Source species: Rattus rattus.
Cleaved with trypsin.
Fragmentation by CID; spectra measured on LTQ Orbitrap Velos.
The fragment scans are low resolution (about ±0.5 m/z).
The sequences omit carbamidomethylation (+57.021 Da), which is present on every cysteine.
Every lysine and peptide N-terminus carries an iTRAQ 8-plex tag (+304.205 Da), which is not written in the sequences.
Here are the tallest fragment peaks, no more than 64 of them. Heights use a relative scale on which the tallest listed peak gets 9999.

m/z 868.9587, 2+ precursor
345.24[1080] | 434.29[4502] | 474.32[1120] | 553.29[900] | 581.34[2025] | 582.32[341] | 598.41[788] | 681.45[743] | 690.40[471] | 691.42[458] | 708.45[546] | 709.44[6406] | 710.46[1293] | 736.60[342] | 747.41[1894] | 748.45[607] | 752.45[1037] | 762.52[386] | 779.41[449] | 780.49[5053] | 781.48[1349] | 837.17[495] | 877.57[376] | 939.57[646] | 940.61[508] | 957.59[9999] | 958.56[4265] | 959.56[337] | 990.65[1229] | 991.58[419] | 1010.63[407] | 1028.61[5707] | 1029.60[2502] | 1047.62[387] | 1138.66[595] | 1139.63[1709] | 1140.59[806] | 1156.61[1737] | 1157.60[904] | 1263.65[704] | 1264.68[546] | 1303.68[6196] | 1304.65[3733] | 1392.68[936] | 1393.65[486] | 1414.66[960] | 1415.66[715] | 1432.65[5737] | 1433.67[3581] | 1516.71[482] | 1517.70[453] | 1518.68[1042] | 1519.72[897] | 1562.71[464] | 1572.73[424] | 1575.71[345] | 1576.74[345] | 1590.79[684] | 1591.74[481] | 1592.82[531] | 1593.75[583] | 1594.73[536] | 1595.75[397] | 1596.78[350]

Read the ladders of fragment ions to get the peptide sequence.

The neutral mass is 1735.903 Da for the 2+ precursor at m/z 868.9587.

y ladder, read from the C-terminal end, beginning with water plus a proton (19.018):
y ion 345.24: +326.22 = possibly Y + Y
y ion 474.32: +129.08 = E
y ion 690.40: +216.08 = a gap that fits D + T, or E + S (order open)
y ion 747.41: +57.01 = G
y ion 957.59: +210.18 = a gap that fits L/I + P (order open)
y ion 1028.61: +71.02 = A
y ion 1156.61: +128.00 = Q
y ion 1303.68: +147.07 = F
Spacing between the final y ion and MH+: 433.23 = E with the terminal +304.21

b ions in order from the N-terminus, measured from a proton (1.007):
b1 434.29: +433.28 = E with the terminal +304.21
b2 581.34: +147.05 = F
b3 709.44: +128.10 = Q
b4 780.49: +71.05 = A
b5 877.57: +97.08 = P
b6 990.65: +113.08 = L/I
b7 1047.62: +56.97 = G
b9 1263.65: +216.03 = a gap that fits D + T, or E + S (order open)
b10 1392.68: +129.03 = E
b12 1562.71: +170.03 = a gap that fits A + V, or G + L/I (order open)
The last b ion falls 156.19 short of MH+ minus water, which corresponds to R

Reading, N- to C-terminus: EFQAPLG{216.03}E{170.03}R (unresolved stretches are given as masses). Each L may be isoleucine.

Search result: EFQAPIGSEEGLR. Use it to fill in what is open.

SE accounts for the 216.03 gap (calc. 216.075).
GL accounts for the 170.03 gap (calc. 170.106).
Calculated mass 1735.905 Da; observed 1735.903 Da.

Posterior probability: 99%
Peak annotations: {"957.59": "y9", "709.44": "b3", "1303.68": "y12", "1028.61": "y10", "780.49": "b4", "434.29": "b1", "958.56": "y9 isotope", "1304.65": "y12 isotope", "581.34": "b2", "747.41": "y7", "1156.61": "y11", "1139.63": "y11-NH3", "781.48": "b4 isotope", "710.46": "b3 isotope", "990.65": "b6", "474.32": "y4", "345.24": "y3", "752.45": "a4", "1392.68": "b10", "1157.60": "y11 isotope", "553.29": "a2", "1140.59": "y11-NH3 isotope", "681.45": "a3", "1263.65": "b9", "939.57": "y9-H2O", "748.45": "y7 isotope", "1138.66": "y11-H2O", "1264.68": "b9 isotope", "1393.65": "b10 isotope", "690.40": "y6", "1562.71": "b12", "991.58": "b6 isotope", "1010.63": "y10-H2O", "1047.62": "b7", "762.52": "b4-H2O", "877.57": "b5", "582.32": "b2 isotope"}